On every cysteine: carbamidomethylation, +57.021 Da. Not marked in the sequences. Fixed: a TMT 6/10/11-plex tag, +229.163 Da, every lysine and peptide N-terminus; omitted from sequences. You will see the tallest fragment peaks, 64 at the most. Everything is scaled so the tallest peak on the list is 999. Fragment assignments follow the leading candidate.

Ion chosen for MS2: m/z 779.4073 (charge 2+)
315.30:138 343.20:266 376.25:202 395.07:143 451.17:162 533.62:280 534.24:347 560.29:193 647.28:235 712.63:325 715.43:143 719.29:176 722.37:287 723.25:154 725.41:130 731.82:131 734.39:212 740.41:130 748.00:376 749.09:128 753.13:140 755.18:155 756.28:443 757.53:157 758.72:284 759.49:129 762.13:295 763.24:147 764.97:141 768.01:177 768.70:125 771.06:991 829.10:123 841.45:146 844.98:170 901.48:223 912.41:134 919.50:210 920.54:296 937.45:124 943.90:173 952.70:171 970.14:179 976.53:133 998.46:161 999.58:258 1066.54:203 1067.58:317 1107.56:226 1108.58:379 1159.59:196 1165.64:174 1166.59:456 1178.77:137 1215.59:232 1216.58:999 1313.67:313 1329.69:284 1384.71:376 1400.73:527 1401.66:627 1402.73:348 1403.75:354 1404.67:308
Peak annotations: b1 = 343.20; b4 = 647.28; y11 = 1215.59; b7-H2O = 901.48; b7 = 919.50; b8 = 1066.54; y3-NH3 = 376.25; b3 = 560.29; b9 = 1165.64; y9 = 998.46; a1 = 315.30
Plausible peptides: {"LGCSASNFVFAR": "99%"}
Chemical formula: C66[13C]4H109N18[15N]O19S
Calculated monoisotopic mass: 1556.7972 Da
Precursor error: +1.8 ppm
Backbone bonds with an ion: 6 of 11
Source protein: Insulin-like growth factor 1 receptor (IGF1R, P08069)
Residues the ladder does not order: G2-C3, A5-N7, F10-R12

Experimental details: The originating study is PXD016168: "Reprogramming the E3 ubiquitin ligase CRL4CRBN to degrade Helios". The sample analysed here came from Homo sapiens. Sample details: run type: fraction series; strain: Jurkat; material: cells; health: T-cell acute lymphoblastic leukemia cell line; time: 4 hours; tmt channels: vehicle (DMSO) x3, ALV1 1 µM, ALV2 1 µM; fraction: 7. The digestion used trypsin. The peptide ions were fragmented by CID; the mass spectrometer was Orbitrap Fusion Lumos. Fragment m/z values are accurate only to about 0.5.